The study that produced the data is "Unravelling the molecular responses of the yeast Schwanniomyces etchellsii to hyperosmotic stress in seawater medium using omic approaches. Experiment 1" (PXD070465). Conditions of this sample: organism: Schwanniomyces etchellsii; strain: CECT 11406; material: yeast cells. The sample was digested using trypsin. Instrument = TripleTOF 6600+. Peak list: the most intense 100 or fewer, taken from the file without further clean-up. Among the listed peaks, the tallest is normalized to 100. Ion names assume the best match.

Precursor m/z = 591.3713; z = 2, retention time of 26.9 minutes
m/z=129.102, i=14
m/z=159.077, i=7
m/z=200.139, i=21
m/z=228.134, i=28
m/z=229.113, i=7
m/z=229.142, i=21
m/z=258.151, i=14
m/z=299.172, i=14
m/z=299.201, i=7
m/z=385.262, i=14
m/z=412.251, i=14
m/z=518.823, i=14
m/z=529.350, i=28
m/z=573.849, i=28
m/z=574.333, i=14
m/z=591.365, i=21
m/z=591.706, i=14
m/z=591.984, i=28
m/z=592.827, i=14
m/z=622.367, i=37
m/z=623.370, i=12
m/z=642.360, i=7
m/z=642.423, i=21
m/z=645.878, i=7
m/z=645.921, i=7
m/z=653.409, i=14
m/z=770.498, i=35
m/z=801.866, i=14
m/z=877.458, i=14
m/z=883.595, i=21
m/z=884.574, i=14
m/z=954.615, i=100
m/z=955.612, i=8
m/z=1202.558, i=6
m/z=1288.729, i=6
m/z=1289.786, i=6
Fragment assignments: 529.350 y5, 642.423 y6, 770.498 y7, 954.615 y9, 228.134 b2, 299.172 b3, 412.251 b4, 653.409 b6, 200.139 a2, 955.612 y9 13C
Suggested sequence: VQALQLGLALR
ID confidence: secure
Could also be: none in contention
Bonds covered: 5 of 10
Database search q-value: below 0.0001
Measured neutral mass: 1180.728 Da
Residues the ladder does not order: V1-Q2, G7-R11